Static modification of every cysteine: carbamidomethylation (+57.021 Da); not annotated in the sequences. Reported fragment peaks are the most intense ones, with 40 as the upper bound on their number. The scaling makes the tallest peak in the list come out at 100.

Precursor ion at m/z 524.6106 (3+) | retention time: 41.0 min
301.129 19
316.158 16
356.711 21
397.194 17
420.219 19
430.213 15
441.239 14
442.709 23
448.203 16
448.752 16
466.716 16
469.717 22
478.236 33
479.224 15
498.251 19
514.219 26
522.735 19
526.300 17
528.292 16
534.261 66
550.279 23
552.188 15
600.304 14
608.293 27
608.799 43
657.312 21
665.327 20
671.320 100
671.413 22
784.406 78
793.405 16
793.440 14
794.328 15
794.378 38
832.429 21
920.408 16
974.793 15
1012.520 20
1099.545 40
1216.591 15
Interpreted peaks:
* 671.320 = y6
* 784.406 = y7
* 534.261 = y5
* 1099.545 = y10
* 550.279 = y10^2
* 1012.520 = y9
* 498.251 = y9-NH3^2
* 420.219 = y4
* 316.158 = y3-NH3
Best hit: LM(ox)LVSDILHNSSAR
ID confidence: 75%
Not ruled out: LM(ox)LVSDIIHNSSAR (15%)
These differ only by I and L, which have the same mass.
Measured neutral mass: 1570.810 Da

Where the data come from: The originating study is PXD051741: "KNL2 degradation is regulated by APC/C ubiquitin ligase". The sample is from Arabidopsis thaliana. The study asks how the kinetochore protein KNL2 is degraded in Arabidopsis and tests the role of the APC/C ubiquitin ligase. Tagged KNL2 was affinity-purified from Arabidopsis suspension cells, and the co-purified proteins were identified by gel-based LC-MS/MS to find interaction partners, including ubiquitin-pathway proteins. Conditions of this sample: extract: IgG bead affinity purification, in-gel tryptic digest. The proteins had been digested by trypsin. Instrument | maXis.